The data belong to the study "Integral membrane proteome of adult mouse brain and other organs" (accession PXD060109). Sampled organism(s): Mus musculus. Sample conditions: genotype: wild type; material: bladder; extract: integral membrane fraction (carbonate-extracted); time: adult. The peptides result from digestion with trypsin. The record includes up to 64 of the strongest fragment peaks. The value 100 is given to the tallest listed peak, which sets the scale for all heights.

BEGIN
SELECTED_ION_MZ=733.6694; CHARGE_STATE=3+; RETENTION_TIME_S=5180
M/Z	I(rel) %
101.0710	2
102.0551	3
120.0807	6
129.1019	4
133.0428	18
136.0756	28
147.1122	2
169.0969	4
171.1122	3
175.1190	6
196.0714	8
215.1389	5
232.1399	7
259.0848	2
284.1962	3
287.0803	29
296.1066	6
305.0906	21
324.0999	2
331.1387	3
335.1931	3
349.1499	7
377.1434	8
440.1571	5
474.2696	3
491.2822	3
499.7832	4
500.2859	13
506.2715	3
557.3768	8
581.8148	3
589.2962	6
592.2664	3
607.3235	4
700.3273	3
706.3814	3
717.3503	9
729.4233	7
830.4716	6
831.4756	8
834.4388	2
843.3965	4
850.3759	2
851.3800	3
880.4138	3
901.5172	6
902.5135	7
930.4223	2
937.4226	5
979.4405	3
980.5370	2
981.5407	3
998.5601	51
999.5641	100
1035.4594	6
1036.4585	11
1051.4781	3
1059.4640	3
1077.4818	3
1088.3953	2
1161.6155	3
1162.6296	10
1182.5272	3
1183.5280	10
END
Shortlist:
1) ELEDRFASEANGYQDN(deam)IAR (confidence 0.95)
Chemical formula: C92H139N27O36
Theoretical neutral mass: 2197.9876 Da
Mass error: -0.6 ppm
Explained intensity: 19%
Bond coverage: 9 of 18
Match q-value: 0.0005
Protein's organism: Mus musculus
Neutral mass: 2197.986 Da
Peak annotations: 101.0710: imm(Q), 102.0551: a(1), 120.0807: imm(F), 136.0756: imm(Y), 175.1190: y(1), 215.1389: a(2), 474.2696: y(4), 589.2962: y(5), 700.3273: y(6)-NH3, 717.3503: y(6), 843.3965: b(7)-H2O, 880.4138: y(7), 930.4223: b(8)-H2O, 937.4226: y(8), 1035.4594: y(18)++, 1051.4781: y(9), 1059.4640: b(9)-H2O, 1077.4818: b(9)